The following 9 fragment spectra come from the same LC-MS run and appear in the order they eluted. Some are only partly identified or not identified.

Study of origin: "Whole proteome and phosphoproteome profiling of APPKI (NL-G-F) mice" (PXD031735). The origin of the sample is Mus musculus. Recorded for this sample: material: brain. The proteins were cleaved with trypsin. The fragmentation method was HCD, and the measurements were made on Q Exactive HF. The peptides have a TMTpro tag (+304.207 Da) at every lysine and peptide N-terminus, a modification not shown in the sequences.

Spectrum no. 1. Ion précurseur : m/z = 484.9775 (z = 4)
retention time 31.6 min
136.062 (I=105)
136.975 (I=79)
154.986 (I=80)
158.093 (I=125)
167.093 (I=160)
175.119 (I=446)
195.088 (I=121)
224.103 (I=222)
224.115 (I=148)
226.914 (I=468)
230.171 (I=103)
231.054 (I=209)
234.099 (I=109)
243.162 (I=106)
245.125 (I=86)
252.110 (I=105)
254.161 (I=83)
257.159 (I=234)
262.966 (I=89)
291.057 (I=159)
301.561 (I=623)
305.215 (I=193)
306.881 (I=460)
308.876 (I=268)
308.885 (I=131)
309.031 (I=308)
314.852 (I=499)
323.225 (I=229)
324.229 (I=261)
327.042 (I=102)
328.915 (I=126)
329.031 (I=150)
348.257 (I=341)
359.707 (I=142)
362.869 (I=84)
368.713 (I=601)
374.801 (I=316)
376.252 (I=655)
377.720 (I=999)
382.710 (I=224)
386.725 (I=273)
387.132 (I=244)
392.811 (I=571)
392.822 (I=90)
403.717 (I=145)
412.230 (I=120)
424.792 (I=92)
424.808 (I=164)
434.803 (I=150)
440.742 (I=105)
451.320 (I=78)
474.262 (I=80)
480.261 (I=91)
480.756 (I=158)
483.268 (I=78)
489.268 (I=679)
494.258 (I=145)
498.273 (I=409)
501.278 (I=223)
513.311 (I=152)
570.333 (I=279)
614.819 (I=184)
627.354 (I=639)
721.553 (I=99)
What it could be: {"AHGGHPGS[Phospho]PRGS[Phospho]LSR": 0.70, "AHGGHPGS[Phospho]PRGSLS[Phospho]R": 0.25}
The fragments leave the site open.
Protein: Proline-rich transmembrane protein 2 (Prrt2, E9PUL5)
Assignments (best match):
- y7-H3PO4++, 377.72
- b1, 376.25
- b4, 627.35
- y1, 175.12
- a1, 348.26
- b3, 570.33
- b2++, 257.16
- b5++, 382.71
- y5-H3PO4, 501.28
- intact tag, 305.22
- b2, 513.31
- b8-H3PO4++, 494.26
- y1-NH3, 158.09
- int HGG, 252.11
- y2-NH3, 245.13

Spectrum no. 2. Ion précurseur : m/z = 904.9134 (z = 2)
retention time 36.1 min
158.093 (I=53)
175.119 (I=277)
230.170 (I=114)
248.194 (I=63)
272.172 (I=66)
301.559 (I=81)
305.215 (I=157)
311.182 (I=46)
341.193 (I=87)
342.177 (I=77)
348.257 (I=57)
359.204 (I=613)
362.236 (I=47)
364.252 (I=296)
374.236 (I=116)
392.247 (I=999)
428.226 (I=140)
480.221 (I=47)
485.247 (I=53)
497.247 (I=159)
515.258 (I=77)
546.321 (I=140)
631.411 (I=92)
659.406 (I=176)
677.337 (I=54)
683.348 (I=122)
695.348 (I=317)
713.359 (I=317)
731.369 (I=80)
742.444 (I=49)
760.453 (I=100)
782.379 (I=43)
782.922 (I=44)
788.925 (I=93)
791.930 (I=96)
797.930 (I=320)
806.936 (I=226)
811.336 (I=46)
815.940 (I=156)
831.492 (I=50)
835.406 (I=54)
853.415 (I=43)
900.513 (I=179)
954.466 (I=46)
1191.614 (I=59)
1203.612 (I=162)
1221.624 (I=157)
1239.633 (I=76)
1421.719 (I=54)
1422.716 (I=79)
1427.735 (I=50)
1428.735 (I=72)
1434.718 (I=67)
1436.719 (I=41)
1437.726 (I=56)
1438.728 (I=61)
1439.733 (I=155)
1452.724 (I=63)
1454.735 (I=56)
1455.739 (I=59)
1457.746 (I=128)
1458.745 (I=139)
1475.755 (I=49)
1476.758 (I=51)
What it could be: {"SPGLTAS[Phospho]PTSS[Phospho]PSR": 0.98}
Modifications: phosphorylation on S7 and phosphorylation on S11
Protein: FHF complex subunit HOOK-interacting protein 1B (Fhip1b, Q3U2I3)
Assignments:
- b1, 392.25
- y3, 359.20
- y7-H3PO4, 713.36
- a1, 364.25
- y1, 175.12
- b7-H3PO4, 900.51
- b4, 659.41
- intact tag, 305.22
- y4-H3PO4, 428.23
- b3, 546.32
- b5, 760.45
- a4, 631.41
- y3-H2O, 341.19
- y5-H3PO4, 515.26
- y3-NH3, 342.18
- y1-NH3, 158.09
- b6, 831.49
- b5-H2O, 742.44
- y7, 811.34

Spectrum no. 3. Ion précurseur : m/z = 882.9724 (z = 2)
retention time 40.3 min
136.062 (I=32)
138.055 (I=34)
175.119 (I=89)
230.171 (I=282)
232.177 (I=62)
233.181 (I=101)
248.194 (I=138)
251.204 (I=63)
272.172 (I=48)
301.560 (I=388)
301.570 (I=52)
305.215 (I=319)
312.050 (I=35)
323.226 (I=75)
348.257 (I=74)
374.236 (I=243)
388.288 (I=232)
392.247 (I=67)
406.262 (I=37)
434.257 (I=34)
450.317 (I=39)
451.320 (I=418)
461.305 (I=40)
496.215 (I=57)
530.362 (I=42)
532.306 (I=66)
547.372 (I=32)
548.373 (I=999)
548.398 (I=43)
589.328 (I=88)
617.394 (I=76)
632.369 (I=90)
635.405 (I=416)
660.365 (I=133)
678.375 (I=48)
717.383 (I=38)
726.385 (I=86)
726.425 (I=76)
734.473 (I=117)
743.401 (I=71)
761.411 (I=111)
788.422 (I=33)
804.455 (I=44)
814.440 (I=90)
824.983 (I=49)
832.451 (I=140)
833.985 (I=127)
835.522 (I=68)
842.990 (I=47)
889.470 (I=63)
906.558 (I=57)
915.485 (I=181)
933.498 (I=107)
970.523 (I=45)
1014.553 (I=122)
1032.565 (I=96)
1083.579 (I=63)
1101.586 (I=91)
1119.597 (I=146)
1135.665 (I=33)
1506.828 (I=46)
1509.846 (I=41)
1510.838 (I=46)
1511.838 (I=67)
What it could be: {"SGT[Phospho]GATATVSPK": 0.80, "S[Phospho]GTGATATVSPK": 0.15}
The fragments leave the site open.
Protein: Actin-histidine N-methyltransferase (Setd3, Q91WC0)
Assignments (best match):
- y2, 548.37
- y1, 451.32
- y3, 635.41
- intact tag, 305.22
- b10-H3PO4, 1119.60
- b7-H3PO4, 832.45
- b5-H3PO4, 660.37
- precursor-H3PO4++, 833.99
- y4, 734.47
- b6-H3PO4, 761.41
- b8-H3PO4, 933.50
- b9-H3PO4, 1032.57
- b4-H3PO4, 589.33
- y3-H2O, 617.39
- y5, 835.52
- b1, 392.25
- b3-H3PO4, 532.31
- y6, 906.56
- y2-H2O, 530.36
- y9, 1135.67

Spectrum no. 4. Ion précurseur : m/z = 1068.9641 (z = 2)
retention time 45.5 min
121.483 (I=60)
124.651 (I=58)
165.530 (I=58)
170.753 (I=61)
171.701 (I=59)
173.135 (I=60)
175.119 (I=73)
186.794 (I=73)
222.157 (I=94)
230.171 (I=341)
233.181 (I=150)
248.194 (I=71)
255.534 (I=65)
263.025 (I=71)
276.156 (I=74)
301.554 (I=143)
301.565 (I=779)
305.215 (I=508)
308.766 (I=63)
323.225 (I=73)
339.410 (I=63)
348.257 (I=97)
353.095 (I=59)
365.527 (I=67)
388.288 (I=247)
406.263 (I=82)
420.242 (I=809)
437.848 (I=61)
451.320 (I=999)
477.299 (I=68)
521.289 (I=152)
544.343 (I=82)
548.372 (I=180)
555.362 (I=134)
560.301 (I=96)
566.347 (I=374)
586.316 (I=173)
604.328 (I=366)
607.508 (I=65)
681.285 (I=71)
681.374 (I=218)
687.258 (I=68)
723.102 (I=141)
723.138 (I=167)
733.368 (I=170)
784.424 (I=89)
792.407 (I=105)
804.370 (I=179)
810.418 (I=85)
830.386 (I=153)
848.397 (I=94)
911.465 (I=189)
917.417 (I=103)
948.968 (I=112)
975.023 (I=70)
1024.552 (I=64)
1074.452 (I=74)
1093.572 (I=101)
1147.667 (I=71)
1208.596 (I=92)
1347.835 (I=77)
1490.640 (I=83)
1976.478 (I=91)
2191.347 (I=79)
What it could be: {"DTT[Phospho]EDS[Phospho]ITEDDK": 0.99}
Modifications: phosphorylation on T3 and phosphorylation on S6
Assignments:
- y1, 451.32
- b1, 420.24
- intact tag, 305.22
- y2, 566.35
- b3-H3PO4, 604.33
- y3, 681.37
- y5, 911.47
- b4-H3PO4, 733.37
- b2, 521.29
- y4-H2O, 792.41
- y7-H3PO4, 1093.57
- b5-H3PO4, 848.40
- y8-H3PO4, 1208.60
- y4, 810.42
- y6, 1024.55

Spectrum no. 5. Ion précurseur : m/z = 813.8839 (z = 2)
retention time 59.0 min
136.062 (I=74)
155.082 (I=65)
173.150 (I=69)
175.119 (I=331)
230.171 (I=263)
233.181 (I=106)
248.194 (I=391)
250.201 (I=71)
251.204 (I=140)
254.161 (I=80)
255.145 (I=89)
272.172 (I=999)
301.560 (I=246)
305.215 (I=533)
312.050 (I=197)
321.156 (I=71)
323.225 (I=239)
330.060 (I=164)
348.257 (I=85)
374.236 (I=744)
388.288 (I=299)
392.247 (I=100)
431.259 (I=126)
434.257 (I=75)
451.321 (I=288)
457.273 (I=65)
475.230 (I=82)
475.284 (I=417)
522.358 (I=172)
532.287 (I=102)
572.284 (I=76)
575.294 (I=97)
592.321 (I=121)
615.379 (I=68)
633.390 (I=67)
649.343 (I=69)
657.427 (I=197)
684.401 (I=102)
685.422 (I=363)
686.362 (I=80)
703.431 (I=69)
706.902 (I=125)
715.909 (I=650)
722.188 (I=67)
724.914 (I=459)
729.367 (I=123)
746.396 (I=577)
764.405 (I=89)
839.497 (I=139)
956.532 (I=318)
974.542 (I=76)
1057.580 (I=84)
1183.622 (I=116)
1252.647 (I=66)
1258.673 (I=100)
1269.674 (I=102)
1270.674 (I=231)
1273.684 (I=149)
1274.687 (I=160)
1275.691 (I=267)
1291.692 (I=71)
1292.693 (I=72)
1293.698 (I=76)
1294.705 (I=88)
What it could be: {"S[Phospho]TPLPGPPGS[Phospho]PR": 0.70, "ST[Phospho]PLPGPPGS[Phospho]PR": 0.30}
The fragments leave the site open.
Protein: Serine/threonine-protein kinase BRSK1 (Brsk1, Q5RJI5)
Assignments (best match):
- y2, 272.17
- y8-H3PO4, 746.40
- intact tag, 305.22
- b2-H3PO4, 475.28
- b4-H3PO4, 685.42
- y1, 175.12
- y10-H3PO4, 956.53
- b6-H3PO4, 839.50
- y6-H3PO4, 592.32
- y2-NH3, 255.15
- y11-H3PO4, 1057.58
- y2-H2O, 254.16
- y7-H3PO4, 649.34

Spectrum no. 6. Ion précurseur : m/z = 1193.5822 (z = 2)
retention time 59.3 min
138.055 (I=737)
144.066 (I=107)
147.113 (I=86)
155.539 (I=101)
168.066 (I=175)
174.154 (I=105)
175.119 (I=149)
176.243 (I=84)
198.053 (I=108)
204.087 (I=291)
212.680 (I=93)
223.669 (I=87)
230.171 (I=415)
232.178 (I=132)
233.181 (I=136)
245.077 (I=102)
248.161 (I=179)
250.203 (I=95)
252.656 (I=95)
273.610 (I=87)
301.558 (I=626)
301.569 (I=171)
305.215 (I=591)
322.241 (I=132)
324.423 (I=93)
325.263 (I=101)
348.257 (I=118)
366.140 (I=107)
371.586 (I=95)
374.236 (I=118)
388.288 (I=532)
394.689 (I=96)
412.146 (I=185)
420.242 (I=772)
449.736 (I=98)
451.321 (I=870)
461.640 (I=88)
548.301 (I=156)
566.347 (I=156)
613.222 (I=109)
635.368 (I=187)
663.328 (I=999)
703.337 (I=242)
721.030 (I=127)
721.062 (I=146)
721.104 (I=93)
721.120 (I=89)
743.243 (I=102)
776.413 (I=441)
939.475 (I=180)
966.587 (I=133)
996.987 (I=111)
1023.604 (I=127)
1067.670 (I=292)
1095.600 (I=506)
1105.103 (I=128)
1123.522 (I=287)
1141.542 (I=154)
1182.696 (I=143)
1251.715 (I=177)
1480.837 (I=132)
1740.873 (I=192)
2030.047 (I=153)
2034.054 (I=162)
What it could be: {"DQDLYS[Phospho]DKS[Phospho]DK": 0.90}
Modifications: phosphorylation on S6 and phosphorylation on S9
Protein: Oxysterol-binding protein-related protein 8 (Osbpl8, B9EJ86)
Assignments:
- b3, 663.33
- y1, 451.32
- b1, 420.24
- intact tag, 305.22
- b4, 776.41
- y4-H3PO4, 1067.67
- b7-H3PO4, 1123.52
- y9-H3PO4, 1740.87
- y3-H3PO4, 635.37
- b5, 939.48
- b2, 548.30
- y2, 566.35
- y5-H3PO4, 1182.70

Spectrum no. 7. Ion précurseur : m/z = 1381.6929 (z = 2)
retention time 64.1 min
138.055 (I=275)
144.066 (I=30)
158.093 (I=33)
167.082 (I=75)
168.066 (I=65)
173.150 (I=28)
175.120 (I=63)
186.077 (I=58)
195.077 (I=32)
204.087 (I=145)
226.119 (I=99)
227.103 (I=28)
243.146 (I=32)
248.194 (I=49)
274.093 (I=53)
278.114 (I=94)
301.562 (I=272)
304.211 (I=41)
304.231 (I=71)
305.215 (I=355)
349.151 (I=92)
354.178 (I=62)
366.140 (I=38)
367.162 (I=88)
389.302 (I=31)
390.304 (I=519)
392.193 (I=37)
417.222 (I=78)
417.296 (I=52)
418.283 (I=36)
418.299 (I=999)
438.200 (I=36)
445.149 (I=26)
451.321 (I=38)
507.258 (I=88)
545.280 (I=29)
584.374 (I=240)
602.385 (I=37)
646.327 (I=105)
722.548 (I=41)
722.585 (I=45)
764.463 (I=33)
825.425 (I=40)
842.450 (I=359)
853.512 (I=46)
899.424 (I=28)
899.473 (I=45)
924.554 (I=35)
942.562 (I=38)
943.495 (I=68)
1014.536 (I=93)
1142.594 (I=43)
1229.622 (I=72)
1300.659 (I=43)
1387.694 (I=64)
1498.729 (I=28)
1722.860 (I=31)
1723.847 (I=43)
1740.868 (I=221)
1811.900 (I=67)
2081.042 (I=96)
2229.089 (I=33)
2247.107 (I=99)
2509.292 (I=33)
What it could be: {"LPS[Phospho]PTAAPQQSASQATPVTQGQGR": 0.95, "LPSPT[Phospho]AAPQQSASQATPVTQGQGR": 0.05}
The fragments leave the site open.
Modifications: phosphorylation on S3
Protein: Synapsin-1 (Syn1, O88935)
Assignments (best match):
- b1, 418.30
- a1, 390.30
- y8, 842.45
- intact tag, 305.22
- b3-H3PO4, 584.37
- y17, 1740.87
- y6, 646.33
- int PQ, 226.12
- y23-H3PO4, 2247.11
- y21, 2081.04
- y10, 1014.54
- y4, 417.22
- y12, 1229.62
- y9, 943.50
- y18, 1811.90
- y14, 1387.69
- y1, 175.12
- int PQQ, 354.18
- b6-H3PO4, 853.51
- y11, 1142.59
- y17-NH3, 1723.85
- y13, 1300.66
- y8-NH3, 825.43
- b7-H3PO4, 924.55
- y1-NH3, 158.09
- y17-H2O, 1722.86
- y5, 545.28
- y15-NH3, 1498.73

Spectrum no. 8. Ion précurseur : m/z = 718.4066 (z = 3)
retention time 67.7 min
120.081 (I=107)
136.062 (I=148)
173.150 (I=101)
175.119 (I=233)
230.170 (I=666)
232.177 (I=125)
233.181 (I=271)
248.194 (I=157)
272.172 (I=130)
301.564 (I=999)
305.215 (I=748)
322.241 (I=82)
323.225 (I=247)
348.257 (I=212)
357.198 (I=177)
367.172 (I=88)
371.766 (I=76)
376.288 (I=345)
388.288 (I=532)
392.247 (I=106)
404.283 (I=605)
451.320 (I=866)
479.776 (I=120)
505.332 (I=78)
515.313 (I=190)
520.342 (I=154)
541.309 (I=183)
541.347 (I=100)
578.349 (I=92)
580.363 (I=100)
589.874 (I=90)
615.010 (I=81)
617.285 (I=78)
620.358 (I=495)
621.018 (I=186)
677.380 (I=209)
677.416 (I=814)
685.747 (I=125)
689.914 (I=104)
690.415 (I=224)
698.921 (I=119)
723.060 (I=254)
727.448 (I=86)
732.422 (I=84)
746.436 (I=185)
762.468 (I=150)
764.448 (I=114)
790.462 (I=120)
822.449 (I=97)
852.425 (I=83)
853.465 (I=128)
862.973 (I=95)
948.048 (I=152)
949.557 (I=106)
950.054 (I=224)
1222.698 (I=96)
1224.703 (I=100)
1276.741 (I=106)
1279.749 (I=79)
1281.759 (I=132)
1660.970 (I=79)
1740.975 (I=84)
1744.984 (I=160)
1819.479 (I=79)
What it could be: {"VTDGISKS[Phospho]PEK": 0.90, "VTDGIS[Phospho]KSPEK": 0.05}
The fragments leave the site open.
Modifications: phosphorylation on S8
Protein: Microtubule-associated protein 2 (Map2, P20357)
Assignments (best match):
- y1, 451.32
- y3, 677.42
- intact tag, 305.22
- b1, 404.28
- b3, 620.36
- a1, 376.29
- b4, 677.38
- y4-H3PO4, 746.44
- a5, 762.47
- precursor-H3PO4+++, 685.75
- b5, 790.46
- b8-H3PO4++, 689.91
- y2, 580.36
- y5-H3PO4++, 589.87
- b2, 505.33

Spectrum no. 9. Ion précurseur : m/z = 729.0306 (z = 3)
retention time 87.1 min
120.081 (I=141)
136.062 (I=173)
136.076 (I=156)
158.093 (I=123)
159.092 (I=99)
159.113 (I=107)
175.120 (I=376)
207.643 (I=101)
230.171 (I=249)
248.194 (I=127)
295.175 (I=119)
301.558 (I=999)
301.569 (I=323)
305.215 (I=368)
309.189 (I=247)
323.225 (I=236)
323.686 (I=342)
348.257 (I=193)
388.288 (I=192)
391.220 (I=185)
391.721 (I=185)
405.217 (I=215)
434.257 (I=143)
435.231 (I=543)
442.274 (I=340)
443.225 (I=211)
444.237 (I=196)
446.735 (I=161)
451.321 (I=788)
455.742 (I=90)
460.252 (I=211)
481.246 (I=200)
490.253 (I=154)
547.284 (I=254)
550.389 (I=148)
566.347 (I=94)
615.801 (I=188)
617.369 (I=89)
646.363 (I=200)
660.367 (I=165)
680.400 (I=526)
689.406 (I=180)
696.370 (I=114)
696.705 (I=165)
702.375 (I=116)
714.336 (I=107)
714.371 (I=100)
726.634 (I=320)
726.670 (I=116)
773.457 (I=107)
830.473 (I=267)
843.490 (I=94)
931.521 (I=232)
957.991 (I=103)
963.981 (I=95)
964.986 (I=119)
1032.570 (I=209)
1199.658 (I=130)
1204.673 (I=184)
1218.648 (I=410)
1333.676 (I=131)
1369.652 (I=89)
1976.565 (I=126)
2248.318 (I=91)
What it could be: {"RSS[Phospho]HDWTTGLLSPSTR": 0.50, "RS[Phospho]SHDWTTGLLSPSTR": 0.45}
The fragments leave the site open.
Protein: A-kinase anchor protein SPHKAP (Sphkap, Q6NSW3)
Assignments (best match):
- b5-H3PO4++, 435.23
- y11, 1218.65
- y1, 175.12
- intact tag, 305.22
- y8, 830.47
- y5, 547.28
- b3-H3PO4++, 309.19
- y9, 931.52
- y4, 460.25
- y4-NH3, 443.23
- y10, 1032.57
- precursor-H3PO4+++ M+1, 696.71
- y6, 660.37
- y12, 1333.68
- y1-NH3, 158.09
- precursor-H3PO4+++, 696.37
- y7, 773.46
- b10-H3PO4++, 714.37
- imm W, 159.09
- b3-H3PO4, 617.37